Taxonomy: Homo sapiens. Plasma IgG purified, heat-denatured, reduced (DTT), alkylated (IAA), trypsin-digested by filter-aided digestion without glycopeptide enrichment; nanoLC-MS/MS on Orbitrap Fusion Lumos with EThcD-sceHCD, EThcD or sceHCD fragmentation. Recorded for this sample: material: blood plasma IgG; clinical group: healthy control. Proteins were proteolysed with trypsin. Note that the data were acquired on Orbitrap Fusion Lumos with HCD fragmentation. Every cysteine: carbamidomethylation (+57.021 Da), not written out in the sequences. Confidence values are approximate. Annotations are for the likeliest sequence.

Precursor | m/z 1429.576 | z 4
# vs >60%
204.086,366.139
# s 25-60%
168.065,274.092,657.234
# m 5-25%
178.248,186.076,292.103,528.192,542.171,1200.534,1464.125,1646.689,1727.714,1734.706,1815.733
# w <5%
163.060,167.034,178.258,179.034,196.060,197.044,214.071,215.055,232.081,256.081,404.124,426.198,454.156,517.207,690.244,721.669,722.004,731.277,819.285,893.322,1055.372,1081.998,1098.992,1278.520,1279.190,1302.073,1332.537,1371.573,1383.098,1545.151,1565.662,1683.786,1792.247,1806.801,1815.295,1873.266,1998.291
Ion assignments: no ion series assigned
Candidate sequences: no confident match